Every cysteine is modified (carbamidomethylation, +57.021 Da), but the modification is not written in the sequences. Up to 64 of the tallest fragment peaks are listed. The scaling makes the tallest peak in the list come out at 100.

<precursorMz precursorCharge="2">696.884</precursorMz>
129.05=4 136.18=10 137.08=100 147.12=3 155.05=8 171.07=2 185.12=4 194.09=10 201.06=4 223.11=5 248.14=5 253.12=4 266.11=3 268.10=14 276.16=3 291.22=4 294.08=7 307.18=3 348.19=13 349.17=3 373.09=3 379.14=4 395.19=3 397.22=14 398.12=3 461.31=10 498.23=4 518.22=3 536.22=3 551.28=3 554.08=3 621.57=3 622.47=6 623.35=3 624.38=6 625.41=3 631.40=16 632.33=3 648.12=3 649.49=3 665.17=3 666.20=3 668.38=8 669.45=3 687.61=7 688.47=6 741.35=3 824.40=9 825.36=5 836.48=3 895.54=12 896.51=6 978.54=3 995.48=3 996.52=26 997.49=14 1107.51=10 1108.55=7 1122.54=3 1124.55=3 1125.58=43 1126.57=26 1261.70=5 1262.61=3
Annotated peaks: y1 (155.05); y2 (291.22); y3 (348.19); y4 (461.31); y5 (624.38); y7 (824.40); y8 (895.54); y9 (996.52); y10 (1125.58); y11 (1261.70); y11²⁺ (631.40); b2 (268.10); b3 (397.22); b4 (498.23); y1-H2O (137.08); y9-H2O (978.54); y10-H2O (1107.51); b3-H2O (379.14); b5-H2O (551.28); a7 (741.35); immonium Y (136.18); b3 iso1 (398.12); y5 iso1 (625.41); y7 iso1 (825.36); y8 iso1 (896.51); y9 iso1 (997.49); y10 iso1 (1126.57); y11 iso1 (1262.61)
Top hit: MK(+8.01)ETAEAYLGK(+8.01)K(+8.01) - almost certain
Mods: a heavy SILAC label on K2, a heavy SILAC label on K11 and a heavy SILAC label on K12; Calculated monoisotopic mass: 1391.7545 Da; Explained intensity: 73%; Order not shown by the fragments: E6-A7

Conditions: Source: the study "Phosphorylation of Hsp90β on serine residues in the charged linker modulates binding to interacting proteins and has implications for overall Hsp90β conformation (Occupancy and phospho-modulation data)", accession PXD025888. The sample derives from Homo sapiens. Spectrometer: Orbitrap Fusion. Fragment masses are of low resolution, good to about 0.5 m/z.